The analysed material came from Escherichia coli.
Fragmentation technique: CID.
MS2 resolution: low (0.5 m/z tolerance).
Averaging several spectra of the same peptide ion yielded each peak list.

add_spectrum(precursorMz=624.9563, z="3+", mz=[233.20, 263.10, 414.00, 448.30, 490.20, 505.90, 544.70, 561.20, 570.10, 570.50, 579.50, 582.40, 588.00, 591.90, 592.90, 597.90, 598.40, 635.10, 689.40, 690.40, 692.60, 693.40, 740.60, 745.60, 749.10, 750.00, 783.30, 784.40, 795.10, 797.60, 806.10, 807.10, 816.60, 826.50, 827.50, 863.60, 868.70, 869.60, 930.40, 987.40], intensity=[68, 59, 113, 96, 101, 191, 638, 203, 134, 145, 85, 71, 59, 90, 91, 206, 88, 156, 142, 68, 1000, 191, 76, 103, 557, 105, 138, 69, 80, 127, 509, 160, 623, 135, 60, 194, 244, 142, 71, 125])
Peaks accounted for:
* 448.30 = y3
* 689.40 = y5
* 826.50 = y6
* 414.00 = y6(2+)
* 505.90 = y8(2+)
* 570.50 = y9(2+)
* 635.10 = y10(2+)
* 692.60 = y11(2+)
* 749.10 = y12(2+)
* 806.10 = y13(2+)
* 863.60 = y14(2+)
* 263.10 = b2
* 490.20 = b4
* 592.90 = b10(2+)
* 797.60 = b13-18(2+) or y13-17(2+)
* 690.40 = y5 iso1
* 827.50 = y6 iso1
Suggested sequence: M(+15.99)DNIDEEALHQIWSR
Estimated probability: 99%
Other candidates: none found
Modified residues: oxidation on M1 | Molecular formula: C79H121N23O28S | Theoretical neutral mass: 1871.8472 Da | Cleavages seen: 10 of 14 | Organism: Escherichia coli